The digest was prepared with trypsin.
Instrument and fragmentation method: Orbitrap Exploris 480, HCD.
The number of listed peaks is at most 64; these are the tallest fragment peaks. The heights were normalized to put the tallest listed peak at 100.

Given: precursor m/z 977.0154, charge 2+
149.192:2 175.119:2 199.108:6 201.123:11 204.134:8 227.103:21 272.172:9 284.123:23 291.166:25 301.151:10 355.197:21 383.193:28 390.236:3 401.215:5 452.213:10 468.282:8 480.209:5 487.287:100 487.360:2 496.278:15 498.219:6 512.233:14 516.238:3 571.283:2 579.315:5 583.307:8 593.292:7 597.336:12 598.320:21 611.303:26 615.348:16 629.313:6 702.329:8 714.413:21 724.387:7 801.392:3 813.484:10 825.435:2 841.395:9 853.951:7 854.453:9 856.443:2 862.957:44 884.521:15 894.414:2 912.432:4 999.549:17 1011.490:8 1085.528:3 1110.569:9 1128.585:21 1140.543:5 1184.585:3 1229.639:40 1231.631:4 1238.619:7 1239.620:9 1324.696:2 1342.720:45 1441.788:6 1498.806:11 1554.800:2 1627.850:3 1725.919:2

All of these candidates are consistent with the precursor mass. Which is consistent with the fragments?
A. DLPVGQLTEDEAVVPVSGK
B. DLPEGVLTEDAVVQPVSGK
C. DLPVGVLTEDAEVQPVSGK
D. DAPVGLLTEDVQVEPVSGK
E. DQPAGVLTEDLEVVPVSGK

Answer: B

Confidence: very high
Matched peaks: 199.108 = int. PE-CO; 201.123 = a2+; 204.134 = y2+; 227.103 = int. PE; 284.123 = int. PEG; 291.166 = y3+; 383.193 = int. PEGV; 390.236 = y4+; 487.287 = y5+; 496.278 = int. PEGVL; 512.233 = b5+; 583.307 = a6+; 593.292 = b6-H2O+; 597.336 = y6-H2O+; 598.320 = y6-NH3+; 611.303 = b6+; 615.348 = y6+; 714.413 = y7+; 724.387 = b7+; 813.484 = y8+; 825.435 = b8+; 853.951 = y17-H2O++; 854.453 = y17-H2O++ isotope; 862.957 = y17++; 884.521 = y9+; 999.549 = y10+; 1110.569 = y11-H2O+; 1128.585 = y11+; 1140.543 = b11+; 1229.639 = y12+; 1239.620 = b12+; 1342.720 = y13+; 1441.788 = y14+; 1498.806 = y15+; 1627.850 = y16+